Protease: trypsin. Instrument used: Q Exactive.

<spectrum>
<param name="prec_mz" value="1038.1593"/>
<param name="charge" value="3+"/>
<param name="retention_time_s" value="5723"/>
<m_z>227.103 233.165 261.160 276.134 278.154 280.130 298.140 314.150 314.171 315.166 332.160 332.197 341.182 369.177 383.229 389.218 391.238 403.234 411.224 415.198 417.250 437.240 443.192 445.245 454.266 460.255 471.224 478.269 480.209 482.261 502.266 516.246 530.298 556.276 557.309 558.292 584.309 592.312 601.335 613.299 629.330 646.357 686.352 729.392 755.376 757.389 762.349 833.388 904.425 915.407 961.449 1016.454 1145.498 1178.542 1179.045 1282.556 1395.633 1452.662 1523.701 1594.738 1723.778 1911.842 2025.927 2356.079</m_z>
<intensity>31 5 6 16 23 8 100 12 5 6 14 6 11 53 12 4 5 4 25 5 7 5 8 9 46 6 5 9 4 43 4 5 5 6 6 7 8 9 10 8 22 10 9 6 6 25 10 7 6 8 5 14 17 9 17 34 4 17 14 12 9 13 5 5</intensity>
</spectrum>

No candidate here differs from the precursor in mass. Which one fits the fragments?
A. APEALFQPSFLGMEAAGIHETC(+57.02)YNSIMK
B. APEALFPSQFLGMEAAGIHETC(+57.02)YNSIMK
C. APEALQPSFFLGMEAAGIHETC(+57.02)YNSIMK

Answer: A

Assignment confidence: 0.99
What each peak is:
- 227.103: internal-PE
- 233.165: internal-LF-CO
- 261.160: internal-LF
- 276.134: internal-FQ
- 278.154: y2
- 280.130: b3-H2O
- 298.140: b3
- 314.150: internal-PSF-H2O
- 314.171: internal-EAL
- 315.166: internal-NSI
- 332.160: internal-PSF
- 332.197: internal-ALF
- 341.182: a4
- 369.177: b4
- 389.218: internal-LFQ
- 391.238: y3
- 411.224: internal-PEAL
- 445.245: internal-PSFL
- 454.266: a5
- 460.255: y4-H2O
- 478.269: y4
- 482.261: b5
- 502.266: internal-PSFLG
- 558.292: internal-PEALF
- 592.312: y5
- 601.335: a6
- 629.330: b6
- 686.352: internal-PEALFQ
- 729.392: a7
- 755.376: y6
- 757.389: b7
- 762.349: y13 2+
- 915.407: y7
- 1016.454: y8
- 1145.498: y9
- 1178.542: y21 2+
- 1179.045: y21 2+ isotope
- 1282.556: y10
- 1395.633: y11
- 1452.662: y12
- 1523.701: y13
- 1594.738: y14
- 1723.778: y15
- 1911.842: y17
- 2356.079: y21